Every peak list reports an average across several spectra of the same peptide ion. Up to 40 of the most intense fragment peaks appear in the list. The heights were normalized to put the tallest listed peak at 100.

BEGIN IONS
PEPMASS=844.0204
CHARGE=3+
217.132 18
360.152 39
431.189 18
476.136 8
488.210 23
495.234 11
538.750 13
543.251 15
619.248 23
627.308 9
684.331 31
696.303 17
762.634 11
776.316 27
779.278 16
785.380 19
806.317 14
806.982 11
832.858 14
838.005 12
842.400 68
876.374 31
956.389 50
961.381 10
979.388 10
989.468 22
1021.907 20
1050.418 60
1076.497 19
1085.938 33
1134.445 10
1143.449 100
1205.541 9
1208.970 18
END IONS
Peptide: LMDAGMC[+57.0215]SIC[+57.0215]GEESFGTGSDHIR
Posterior probability: 99%
Modified residues: carbamidomethylation on C7 and carbamidomethylation on C10
Bond coverage: 17 of 22
Fragment assignments: 217.13 (a2), 360.15 (b3), 431.19 (b4), 476.14 (internal C[+57.0215]GEE), 488.21 (b5), 495.23 (y9 2+), 538.75 (y10 2+), 619.25 (b6), 627.31 (y5), 684.33 (y6), 696.30 (y13 2+), 762.63 (y21 3+), 776.32 (y14 2+), 779.28 (b7), 785.38 (y7), 806.32 (y22 3+), 832.86 (y15 2+), 838.01 (prec-H2O 3+), 842.40 (y8), 876.37 (y16 2+), 956.39 (y17 2+), 961.38 (b9-H2O), 979.39 (b9), 989.47 (y9), 1021.91 (y18 2+), 1050.42 (y19 2+), 1076.50 (y10), 1085.94 (y20 2+), 1134.45 (y21-H2O 2+), 1143.45 (y21 2+), 1205.54 (y11), 1208.97 (y22 2+)

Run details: The specimen is from Zea mays. Fragmentation: CID.